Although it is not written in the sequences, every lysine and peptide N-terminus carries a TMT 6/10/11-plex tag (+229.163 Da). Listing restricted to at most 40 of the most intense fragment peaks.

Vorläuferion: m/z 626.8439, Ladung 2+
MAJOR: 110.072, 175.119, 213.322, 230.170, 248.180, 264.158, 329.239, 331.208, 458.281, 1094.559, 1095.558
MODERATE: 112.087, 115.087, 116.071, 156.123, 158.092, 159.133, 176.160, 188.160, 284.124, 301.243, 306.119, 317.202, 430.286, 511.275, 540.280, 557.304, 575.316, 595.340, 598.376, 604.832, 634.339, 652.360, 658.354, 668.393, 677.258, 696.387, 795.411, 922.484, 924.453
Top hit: VEHTPEGVR
Confidence: firm
Formula: C51[13C]4H90N15[15N]O17 | Share of listed intensity explained: 60% | Bonds covered: 6 of 8 | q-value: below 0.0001 | Protein match: Alpha-1,4 glucan phosphorylase (PYGB, F6ZD04) | Position in protein: 207-215
Assigned peaks:
m/z 175.12: y1 +R
m/z 331.21: y3 +GV
m/z 557.30: y5 +PE
m/z 658.35: y6 +T
m/z 795.41: y7 +H
m/z 924.45: y8 +E
m/z 329.24: b1 +V
m/z 458.28: b2 +E
m/z 595.34: b3 +H
m/z 696.39: b4 +T
m/z 922.48: b6 +PE
m/z 158.09: y1-NH3
m/z 540.28: y5-NH3
m/z 301.24: a1
m/z 430.29: a2
m/z 668.39: a4
m/z 284.12: int. PEG
m/z 110.07: Imm-H
m/z 112.09: Imm-R-NH3
m/z 230.17: intact tag

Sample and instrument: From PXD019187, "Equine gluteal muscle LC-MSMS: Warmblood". The sample was prepared from Equus caballus. Recorded for this sample: strain: Warmblood; material: gluteus medius muscle; mixed groups: myofibrillar myopathy and control horses in one TMT10 set; extract: RIPA buffer protein extract, tryptic peptides. The peptides come from proteins digested with trypsin. Spectrometer: Q Exactive HF.